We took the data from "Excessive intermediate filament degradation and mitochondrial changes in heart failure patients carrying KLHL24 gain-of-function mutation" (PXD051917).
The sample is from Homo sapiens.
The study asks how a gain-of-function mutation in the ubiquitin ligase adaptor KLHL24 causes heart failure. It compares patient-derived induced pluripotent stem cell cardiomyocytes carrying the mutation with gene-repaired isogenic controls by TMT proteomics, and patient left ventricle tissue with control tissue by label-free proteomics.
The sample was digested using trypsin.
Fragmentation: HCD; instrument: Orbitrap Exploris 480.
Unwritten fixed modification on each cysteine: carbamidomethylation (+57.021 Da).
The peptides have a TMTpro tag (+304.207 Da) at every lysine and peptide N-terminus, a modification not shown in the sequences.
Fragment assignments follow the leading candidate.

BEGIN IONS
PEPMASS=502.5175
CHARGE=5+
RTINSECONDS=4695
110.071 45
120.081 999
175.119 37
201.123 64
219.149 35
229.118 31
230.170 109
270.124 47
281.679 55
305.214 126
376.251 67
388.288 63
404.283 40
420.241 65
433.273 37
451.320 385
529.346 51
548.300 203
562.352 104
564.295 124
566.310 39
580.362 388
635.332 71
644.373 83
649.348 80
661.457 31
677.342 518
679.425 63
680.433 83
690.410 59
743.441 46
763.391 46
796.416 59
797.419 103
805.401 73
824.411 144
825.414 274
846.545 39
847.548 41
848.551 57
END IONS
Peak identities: 451.320 y1 +K, 661.457 y3 +PL, 404.283 b1 +V, 433.273 b5-H2O++, 110.071 Imm-H, 305.214 intact tag
Proposed peptide: VIQTHPHANKLPLK
Confidence: possible
Other possibilities: nothing close
Precursor neutral mass: 2507.551 Da